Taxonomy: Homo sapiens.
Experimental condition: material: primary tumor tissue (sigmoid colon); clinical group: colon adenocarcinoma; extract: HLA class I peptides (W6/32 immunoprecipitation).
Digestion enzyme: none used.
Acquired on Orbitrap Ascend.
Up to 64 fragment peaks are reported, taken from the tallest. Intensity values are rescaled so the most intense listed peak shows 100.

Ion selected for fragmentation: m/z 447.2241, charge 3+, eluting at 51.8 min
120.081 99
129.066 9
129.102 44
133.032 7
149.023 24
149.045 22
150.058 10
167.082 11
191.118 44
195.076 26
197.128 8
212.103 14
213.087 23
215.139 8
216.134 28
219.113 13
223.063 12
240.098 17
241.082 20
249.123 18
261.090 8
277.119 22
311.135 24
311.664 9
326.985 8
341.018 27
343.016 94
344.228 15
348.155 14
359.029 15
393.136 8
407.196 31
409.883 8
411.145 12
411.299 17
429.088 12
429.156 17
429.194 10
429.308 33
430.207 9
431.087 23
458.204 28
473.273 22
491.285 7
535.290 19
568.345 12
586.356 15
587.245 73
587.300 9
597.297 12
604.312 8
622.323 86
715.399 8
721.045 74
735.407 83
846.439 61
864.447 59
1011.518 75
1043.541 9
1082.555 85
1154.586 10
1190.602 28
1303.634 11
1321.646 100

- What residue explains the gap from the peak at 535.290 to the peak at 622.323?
  Gap of 87.033 observed, consistent with residue mass 87.032 for serine (S).

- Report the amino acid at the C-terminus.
  Methionine [M].

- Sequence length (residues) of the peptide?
  11 residues long.

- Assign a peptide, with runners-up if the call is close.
  QEAFEISKKEM
Probability: 0.99
Could also be: none close

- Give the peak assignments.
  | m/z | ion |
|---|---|
| 120.081 | immonium F |
| 622.323 | y5 |
| 1082.555 | y9 |
| 735.407 | y6 |
| 1011.518 | y8 |
| 587.245 | b5-H2O |
| 846.439 | y7-H2O |
| 864.447 | y7 |
| 191.118 | internal-AF-CO |
| 407.196 | y3 |
| 216.134 | internal-SK |
| 1190.602 | b10 |
| 458.204 | b4-H2O |
| 311.135 | b3-H2O |
| 277.119 | internal-FE |
| 473.273 | internal-SKKE |
| 241.082 | b2-NH3 |
| 535.290 | y4 |
| 249.123 | internal-FE-CO |
| 240.098 | b2-H2O |
| 344.228 | internal-SKK |
| 348.155 | internal-EAF |
| 219.113 | internal-AF |
| 597.297 | y10-H2O²⁺ |
| 150.058 | y1 |
| 311.664 | y5²⁺ |
| 261.090 | y2-H2O |
| 604.312 | y5-H2O |

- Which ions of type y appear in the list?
  y1, y3, y4, y5, y6, y7, y8 and y9.

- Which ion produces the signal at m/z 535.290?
  That's y4 at m/z 535.290, in other words the last 4 residues (KKEM), charge 1+.

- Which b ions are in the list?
  b10.

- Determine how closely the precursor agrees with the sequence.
  Calculated m/z: 447.2236; error: +1.1 ppm.